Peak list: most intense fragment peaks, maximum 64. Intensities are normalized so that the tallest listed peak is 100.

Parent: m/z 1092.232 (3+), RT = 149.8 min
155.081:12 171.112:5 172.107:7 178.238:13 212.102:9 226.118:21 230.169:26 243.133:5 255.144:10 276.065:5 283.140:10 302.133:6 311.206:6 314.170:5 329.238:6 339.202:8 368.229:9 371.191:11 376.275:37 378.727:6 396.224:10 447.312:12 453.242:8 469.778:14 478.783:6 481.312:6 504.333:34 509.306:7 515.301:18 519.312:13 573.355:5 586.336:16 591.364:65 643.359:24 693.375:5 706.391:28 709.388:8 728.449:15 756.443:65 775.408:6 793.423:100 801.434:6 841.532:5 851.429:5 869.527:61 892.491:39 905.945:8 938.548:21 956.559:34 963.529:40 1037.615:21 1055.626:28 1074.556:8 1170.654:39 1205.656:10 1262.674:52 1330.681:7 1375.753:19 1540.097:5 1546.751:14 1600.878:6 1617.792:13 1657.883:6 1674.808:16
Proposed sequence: [TMT6plex]-VGEAGLLSVDC[Carbamidomethyl]SEAGPGALGLEAVSDSGAK[TMT6plex] - near certain, 99%
Explained intensity: 88%
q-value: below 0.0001
Source protein: Calponin-homology (CH) domain-containing protein (FLNB, A0ABI7YC43)
Neutral mass: 3273.674 Da
Fragment matches: y1+ +K[TMT6plex] = 376.275, y2+ +A = 447.312, y3+ +G = 504.333, y4+ +S = 591.364, y5+ +D = 706.391, y6+ +S = 793.423, y7+ +V = 892.491, y8+ +A = 963.529, y10+ +LE = 1205.656, y11+ +G = 1262.674, y12+ +L = 1375.753, y15+ +PGA = 1600.878, y16+ +G = 1657.883, b1+ +[TMT6plex]-V = 329.238, b3+ +GE = 515.301, b4+ +A = 586.336, b5+ +G = 643.359, b6+ +L = 756.443, b7+ +L = 869.527, b8+ +S = 956.559, b9+ +V = 1055.626, b10+ +D = 1170.654, b11+ +C[Carbamidomethyl] = 1330.681, b13+ +SE = 1546.751, b14+ +A = 1617.792, b15+ +G = 1674.808, y4-H2O+ = 573.355, y6-H2O+ = 775.408, y9-H2O+ = 1074.556, b8-H2O+ = 938.548, b9-H2O+ = 1037.615, a6+ = 728.449, a7+ = 841.532, internal GP = 155.081, internal GL = 171.112, internal GPG = 212.102, internal AGP = 226.118, internal LE = 243.133, internal DC[Carbamidomethyl] = 276.065, internal AGPG = 283.140, internal SVD = 302.133, internal LEA = 314.170, internal PGAL = 339.202, internal EAGL = 371.191, internal PGALG = 396.224, internal PGALGL = 509.306, cleaved tag = 230.169

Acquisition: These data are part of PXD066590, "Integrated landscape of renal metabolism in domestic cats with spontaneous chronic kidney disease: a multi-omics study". Sample organism: Felis catus. The sample: material: kidney cortex. Protein cleavage by trypsin. Spectrometer: Orbitrap Fusion Lumos.